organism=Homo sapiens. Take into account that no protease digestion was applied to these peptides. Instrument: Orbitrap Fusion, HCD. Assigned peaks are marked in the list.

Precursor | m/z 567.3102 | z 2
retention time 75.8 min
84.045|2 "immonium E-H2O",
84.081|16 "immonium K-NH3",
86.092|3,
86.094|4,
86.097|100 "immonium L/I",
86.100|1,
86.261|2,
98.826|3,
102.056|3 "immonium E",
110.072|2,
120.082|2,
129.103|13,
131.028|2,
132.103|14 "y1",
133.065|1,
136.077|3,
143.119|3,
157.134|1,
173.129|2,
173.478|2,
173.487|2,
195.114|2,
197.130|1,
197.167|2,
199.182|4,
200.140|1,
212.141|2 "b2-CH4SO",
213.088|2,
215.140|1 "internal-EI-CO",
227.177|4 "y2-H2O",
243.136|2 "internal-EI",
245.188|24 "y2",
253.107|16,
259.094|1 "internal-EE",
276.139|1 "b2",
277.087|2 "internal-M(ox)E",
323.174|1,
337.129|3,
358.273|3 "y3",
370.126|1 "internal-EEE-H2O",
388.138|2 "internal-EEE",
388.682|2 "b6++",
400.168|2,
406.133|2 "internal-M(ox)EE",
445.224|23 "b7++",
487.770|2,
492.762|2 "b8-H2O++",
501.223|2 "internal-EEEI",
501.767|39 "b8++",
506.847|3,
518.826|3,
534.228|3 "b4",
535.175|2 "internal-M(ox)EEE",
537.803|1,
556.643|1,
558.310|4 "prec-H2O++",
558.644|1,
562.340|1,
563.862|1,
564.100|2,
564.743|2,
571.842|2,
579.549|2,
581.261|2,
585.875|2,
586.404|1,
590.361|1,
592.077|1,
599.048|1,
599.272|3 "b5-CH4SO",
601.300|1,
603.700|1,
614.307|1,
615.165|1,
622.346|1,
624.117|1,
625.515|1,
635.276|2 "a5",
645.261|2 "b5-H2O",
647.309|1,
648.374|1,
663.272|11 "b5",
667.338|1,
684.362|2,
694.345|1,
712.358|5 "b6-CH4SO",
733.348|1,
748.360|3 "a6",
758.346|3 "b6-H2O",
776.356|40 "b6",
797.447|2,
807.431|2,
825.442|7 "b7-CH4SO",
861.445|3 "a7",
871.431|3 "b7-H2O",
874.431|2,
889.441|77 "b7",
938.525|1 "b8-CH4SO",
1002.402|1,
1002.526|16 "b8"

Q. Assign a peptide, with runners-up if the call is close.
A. KM(ox)EEEILLL [secure]

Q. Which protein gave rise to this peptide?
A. Myosin-10 (MYH10, P35580), residues 982 to 990.

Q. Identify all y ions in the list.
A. y1, y2 and y3.

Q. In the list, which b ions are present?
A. b2, b4, b5, b6, b7 and b8.